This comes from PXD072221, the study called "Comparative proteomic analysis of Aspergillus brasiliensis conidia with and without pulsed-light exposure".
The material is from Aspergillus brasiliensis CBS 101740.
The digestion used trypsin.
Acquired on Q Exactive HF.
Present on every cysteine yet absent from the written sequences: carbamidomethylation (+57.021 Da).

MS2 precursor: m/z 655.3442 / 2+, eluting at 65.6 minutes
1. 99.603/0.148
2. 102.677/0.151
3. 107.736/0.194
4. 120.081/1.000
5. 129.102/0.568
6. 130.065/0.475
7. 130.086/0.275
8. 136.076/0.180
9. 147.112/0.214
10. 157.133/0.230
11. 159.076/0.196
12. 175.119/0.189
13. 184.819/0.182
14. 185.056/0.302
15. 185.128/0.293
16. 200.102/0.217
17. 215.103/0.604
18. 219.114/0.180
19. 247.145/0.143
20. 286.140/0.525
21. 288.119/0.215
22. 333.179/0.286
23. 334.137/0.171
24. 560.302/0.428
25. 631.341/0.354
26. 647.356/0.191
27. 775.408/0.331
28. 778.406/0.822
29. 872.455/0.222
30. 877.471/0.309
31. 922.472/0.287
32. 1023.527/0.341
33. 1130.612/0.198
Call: VDAFVFAGGIGEK [99%]
Modified residues: none; Theoretical neutral mass: 1308.6714 Da; Matched intensity: 56%; Source protein: Probable acetate kinase (ASPBRDRAFT_51827, A0A1L9UX41); Location: 336-348
Ions assigned: 147.112: y1; 333.179: y3; 560.302: y6; 631.341: y7; 778.406: y8; 877.471: y9; 215.103: b2; 286.140: b3; 129.102: y1-H2O; 130.086: y1-NH3; 219.114: int(AF); 247.145: int(FV); 334.137: int(DAF); 120.081: immonium F